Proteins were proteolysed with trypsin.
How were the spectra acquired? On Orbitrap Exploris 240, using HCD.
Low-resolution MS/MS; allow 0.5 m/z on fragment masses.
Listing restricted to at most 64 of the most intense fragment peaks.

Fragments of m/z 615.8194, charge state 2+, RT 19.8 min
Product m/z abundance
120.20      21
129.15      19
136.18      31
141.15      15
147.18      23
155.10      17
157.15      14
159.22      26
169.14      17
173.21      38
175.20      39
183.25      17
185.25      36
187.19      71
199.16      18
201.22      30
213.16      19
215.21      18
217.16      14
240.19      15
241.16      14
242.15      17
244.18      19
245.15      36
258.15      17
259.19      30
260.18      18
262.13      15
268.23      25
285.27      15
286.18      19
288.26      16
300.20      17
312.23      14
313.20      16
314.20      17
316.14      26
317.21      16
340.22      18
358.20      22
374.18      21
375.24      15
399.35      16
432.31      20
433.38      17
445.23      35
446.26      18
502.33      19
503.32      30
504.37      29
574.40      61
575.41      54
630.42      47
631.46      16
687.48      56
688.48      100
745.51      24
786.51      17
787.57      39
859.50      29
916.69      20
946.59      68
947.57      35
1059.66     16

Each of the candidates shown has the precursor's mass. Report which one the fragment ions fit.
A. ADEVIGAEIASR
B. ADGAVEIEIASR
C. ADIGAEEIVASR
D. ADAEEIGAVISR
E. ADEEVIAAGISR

Choose E, ADEEVIAAGISR. Matches among the b and y ions: 6 for A, 8 for B, 5 for C, 6 for D and 11 for E.

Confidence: 99%
Identified fragments:
| m/z | ion |
|---|---|
| 157.15 | y1-H2O |
| 159.22 | a2 |
| 169.14 | b2-H2O |
| 175.20 | y1 |
| 187.19 | b2 |
| 244.18 | y2-H2O |
| 245.15 | y2-NH3 |
| 262.13 | y2 |
| 316.14 | b3 |
| 432.31 | y4 |
| 445.23 | b4 |
| 503.32 | y5 |
| 574.40 | y6 |
| 687.48 | y7 |
| 786.51 | y8 |